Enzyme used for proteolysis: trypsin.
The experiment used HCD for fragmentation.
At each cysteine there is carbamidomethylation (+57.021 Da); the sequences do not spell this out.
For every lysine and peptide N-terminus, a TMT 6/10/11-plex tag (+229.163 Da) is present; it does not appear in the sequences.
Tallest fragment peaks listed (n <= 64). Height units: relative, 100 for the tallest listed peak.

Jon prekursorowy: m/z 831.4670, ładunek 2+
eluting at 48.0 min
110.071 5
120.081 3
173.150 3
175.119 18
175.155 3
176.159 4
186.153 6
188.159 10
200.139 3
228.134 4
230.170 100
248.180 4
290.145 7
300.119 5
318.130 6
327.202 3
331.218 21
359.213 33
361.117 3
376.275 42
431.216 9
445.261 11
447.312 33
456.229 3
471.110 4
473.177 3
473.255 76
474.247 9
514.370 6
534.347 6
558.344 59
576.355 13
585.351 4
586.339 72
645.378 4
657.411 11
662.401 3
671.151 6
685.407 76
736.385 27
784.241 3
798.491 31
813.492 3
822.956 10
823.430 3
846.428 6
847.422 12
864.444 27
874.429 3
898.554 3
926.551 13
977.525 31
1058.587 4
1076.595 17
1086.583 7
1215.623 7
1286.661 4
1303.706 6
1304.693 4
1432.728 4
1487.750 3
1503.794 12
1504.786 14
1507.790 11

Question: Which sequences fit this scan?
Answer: ENIVIQCEAK (confidence 0.99)

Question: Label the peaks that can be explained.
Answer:
230.170  cleaved tag
685.407  b4
473.255  b2
586.339  b3
558.344  a3
376.275  y1
447.312  y2
359.213  b1
798.491  b5
977.525  y6
736.385  y4
864.444  y5
331.218  a1
1076.595  y7
576.355  y3
926.551  b6
847.422  y5-NH3
445.261  a2
657.411  a4
822.956  precursor-NH3^2+
1215.623  b8
1086.583  b7
846.428  y5-H2O
228.134  internal NI
1286.661  b9
1058.587  y7-H2O
327.202  internal NIV
898.554  a6
456.229  b2-NH3
200.139  internal NI-CO
361.117  internal CEA

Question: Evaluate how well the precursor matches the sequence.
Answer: By calculation the m/z is 831.4685, which means an error of -1.8 ppm.

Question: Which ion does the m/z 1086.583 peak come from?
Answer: The ion observed at m/z 1086.583 is b7. It represents the first 7 residues (ENIVIQC), charge 1+.

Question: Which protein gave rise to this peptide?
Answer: Neuronal cell adhesion molecule (NRCAM, Q92823, Homo sapiens), residues 62 to 71 (other genes whose proteins hold it: 1).

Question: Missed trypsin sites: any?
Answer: None were missed.